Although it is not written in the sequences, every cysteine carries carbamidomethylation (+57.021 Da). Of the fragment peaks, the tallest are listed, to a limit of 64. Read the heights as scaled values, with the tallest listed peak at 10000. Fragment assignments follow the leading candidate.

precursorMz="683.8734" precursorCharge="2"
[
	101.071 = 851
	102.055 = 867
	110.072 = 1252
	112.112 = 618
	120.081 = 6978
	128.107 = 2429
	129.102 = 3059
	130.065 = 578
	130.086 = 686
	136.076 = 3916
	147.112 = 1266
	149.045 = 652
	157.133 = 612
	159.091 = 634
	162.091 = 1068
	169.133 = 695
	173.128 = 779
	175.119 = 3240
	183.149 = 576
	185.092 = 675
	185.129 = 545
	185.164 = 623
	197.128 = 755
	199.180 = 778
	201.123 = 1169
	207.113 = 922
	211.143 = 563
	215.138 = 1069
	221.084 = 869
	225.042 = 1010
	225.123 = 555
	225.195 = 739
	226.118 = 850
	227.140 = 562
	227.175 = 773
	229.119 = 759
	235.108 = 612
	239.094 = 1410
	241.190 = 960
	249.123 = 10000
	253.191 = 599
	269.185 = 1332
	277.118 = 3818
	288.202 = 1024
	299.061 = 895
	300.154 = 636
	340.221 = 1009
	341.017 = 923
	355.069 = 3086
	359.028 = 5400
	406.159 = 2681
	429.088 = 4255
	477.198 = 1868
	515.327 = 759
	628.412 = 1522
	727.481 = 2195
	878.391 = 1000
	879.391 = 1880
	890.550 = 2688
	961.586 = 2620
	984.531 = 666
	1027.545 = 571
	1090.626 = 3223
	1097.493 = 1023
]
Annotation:
- 175.12: y(1) +R
- 288.20: y(2) +I
- 515.33: y(4) +NI
- 628.41: y(5) +L
- 727.48: y(6) +V
- 890.55: y(7) +Y
- 961.59: y(8) +A
- 1090.63: y(9) +E
- 277.12: b(2) +[+26.0157]-SY
- 406.16: b(3) +E
- 477.20: b(4) +A
- 249.12: a(2)
- 102.06: imm E
- 136.08: imm Y
Top candidate: [+26.0157]-SYEAYVLNIIR
Assignment confidence: 0.75
Other possibilities: none
Neutral mass: 1365.732 Da

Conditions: The sample under study is from Mus musculus. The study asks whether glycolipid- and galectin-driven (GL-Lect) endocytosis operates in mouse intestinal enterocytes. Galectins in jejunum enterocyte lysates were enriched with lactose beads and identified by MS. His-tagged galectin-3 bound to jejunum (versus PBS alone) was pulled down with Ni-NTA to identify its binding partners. Sample conditions: strain: C57BL/6; material: jejunum enterocytes. Cleaved with trypsin. Fragmentation mode: HCD.